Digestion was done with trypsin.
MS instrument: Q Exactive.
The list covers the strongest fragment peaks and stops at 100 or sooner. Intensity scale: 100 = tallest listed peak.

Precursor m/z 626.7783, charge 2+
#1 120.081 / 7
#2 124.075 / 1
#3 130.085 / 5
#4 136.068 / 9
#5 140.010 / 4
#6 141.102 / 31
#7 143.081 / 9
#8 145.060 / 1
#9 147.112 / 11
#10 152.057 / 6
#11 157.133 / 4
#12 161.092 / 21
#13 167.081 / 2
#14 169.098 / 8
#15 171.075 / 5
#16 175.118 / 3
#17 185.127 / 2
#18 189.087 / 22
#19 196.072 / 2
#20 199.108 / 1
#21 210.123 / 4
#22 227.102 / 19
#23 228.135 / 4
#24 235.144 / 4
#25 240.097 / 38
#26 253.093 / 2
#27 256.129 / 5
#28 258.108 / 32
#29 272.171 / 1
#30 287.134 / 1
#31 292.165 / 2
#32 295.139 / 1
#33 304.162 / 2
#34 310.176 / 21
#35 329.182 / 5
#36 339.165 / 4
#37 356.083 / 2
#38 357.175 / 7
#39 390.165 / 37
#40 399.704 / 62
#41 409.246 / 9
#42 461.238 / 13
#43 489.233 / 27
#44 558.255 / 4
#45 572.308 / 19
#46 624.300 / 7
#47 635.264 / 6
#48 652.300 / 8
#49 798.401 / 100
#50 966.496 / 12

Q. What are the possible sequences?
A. TSS[Phospho]VPEYVYK - 0.90; TS[Phospho]SVPEYVYK - 0.05

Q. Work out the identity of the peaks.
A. {"y1-NH3": 130.085, "y1": 147.112, "a2": 161.092, "b2-H2O": 171.075, "b2": 189.087, "internal PE-CO": 199.108, "internal PE": 227.102, "b3-H3PO4": 258.108, "y2-H2O": 292.165, "y2": 310.176, "b3": 356.083, "b4-H3PO4": 357.175, "internal PEY": 390.165, "y6++": 399.704, "y3": 409.246, "internal VPEY": 489.233, "y4": 572.308, "internal PEYVY": 652.300, "y6": 798.401, "y8-H3PO4": 966.496}